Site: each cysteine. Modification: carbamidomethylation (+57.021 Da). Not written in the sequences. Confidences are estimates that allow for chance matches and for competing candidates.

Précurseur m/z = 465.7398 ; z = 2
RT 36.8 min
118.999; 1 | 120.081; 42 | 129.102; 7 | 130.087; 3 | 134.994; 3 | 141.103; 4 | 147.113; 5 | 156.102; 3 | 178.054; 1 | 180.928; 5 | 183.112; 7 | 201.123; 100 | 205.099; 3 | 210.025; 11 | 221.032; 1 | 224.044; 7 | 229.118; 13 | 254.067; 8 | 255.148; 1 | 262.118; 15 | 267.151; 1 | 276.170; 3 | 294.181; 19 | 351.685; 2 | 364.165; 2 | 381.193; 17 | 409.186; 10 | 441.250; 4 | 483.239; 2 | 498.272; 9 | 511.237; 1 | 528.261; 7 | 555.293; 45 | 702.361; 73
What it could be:
* DLFGGFFK, 99%
Formula: C47H63N9O11; Precursor mass error: +0.4 ppm; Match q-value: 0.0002; Taxon: Acanthamoeba castellanii
Peak identities: 147.113 y1, 294.181 y2, 441.250 y3, 498.272 y4, 555.293 y5, 702.361 y6, 351.685 y6²⁺, 229.118 b2, 129.102 y1-H2O, 130.087 y1-NH3, 276.170 y2-H2O, 201.123 a2, 205.099 FG internal, 262.118 FGG internal, 409.186 FGGF internal, 120.081 immonium F

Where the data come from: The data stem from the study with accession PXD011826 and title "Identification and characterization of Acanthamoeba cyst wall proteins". The analysed material came from Acanthamoeba castellanii str. Neff. Proteomic identification of cyst wall proteins of Acanthamoeba castellanii from purified mature cyst walls. Biological replicates were digested in solution or in gel with trypsin or chymotrypsin and analysed by LC-MS/MS to identify lectin families. Cysts bead-beaten, cyst walls purified on Percoll gradient and membrane filtration, reduced, alkylated, trypsin or chymotrypsin digestion; C18 nanoUPLC, 2-40% ACN gradient 40 or 90 min, Q Exactive or Q Exactive HF, data-dependent. Experimental condition: strain: Neff; material: purified mature cyst walls. Protein cleavage by trypsin.